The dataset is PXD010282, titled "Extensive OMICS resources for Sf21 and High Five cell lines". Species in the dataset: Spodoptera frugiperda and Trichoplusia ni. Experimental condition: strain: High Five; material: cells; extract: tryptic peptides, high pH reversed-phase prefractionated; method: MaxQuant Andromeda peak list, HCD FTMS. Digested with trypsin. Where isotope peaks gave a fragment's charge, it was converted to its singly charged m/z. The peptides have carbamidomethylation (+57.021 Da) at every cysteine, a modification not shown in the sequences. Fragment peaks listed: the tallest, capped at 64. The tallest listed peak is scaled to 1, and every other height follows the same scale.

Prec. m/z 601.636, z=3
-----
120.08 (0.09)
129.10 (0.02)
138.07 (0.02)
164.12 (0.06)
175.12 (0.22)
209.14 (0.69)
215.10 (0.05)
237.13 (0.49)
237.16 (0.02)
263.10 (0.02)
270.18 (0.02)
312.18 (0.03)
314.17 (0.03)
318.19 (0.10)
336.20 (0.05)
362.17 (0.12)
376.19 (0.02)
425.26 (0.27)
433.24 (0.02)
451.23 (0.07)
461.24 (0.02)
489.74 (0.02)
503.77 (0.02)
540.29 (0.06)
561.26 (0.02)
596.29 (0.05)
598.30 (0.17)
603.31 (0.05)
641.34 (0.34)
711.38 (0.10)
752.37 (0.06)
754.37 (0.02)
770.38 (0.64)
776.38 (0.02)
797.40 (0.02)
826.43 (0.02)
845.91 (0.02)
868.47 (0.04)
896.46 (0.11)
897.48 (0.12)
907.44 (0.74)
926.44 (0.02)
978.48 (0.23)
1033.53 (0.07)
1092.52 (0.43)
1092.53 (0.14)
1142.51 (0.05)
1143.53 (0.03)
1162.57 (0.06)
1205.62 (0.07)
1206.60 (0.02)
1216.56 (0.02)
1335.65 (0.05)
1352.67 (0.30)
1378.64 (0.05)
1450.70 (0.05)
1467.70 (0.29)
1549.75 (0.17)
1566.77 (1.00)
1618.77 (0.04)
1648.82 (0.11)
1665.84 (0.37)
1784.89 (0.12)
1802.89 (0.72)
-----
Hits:
1. HVVDFLNAHETDLHR - high
Modified residues: none
Formula: C79H119N25O24
Intensity explained: 90%
Bonds covered: 14 of 14
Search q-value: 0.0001
Peak assignments: 175.12 -> y1+; 312.18 -> y2+; 425.26 -> y3+; 540.29 -> y4+; 641.34 -> y5+; 770.38 -> y6+; 907.44 -> y7+; 978.48 -> y8+; 489.74 -> y8++; 1092.52 -> y9+; 1205.62 -> y10+; 603.31 -> y10++; 1352.67 -> y11+; 1467.70 -> y12+; 1566.77 -> y13+; 1665.84 -> y14+; 237.13 -> b2+; 336.20 -> b3+; 451.23 -> b4+; 598.30 -> b5+; 711.38 -> b6+; 896.46 -> b8+; 1033.53 -> b9+; 1162.57 -> b10+; 1378.64 -> b12+; 752.37 -> y6-H2O+; 1335.65 -> y11-NH3+; 1549.75 -> y13-NH3+; 1648.82 -> y14-NH3+; 318.19 -> b3-H2O+; 209.14 -> a2+; 868.47 -> a8+; 1802.89 -> prec+; 215.10 -> internal-VD; 263.10 -> internal-DF; 314.17 -> internal-VVD; 362.17 -> internal-VDF; 376.19 -> internal-DFL; 461.24 -> internal-VVDF; 120.08 -> Imm-F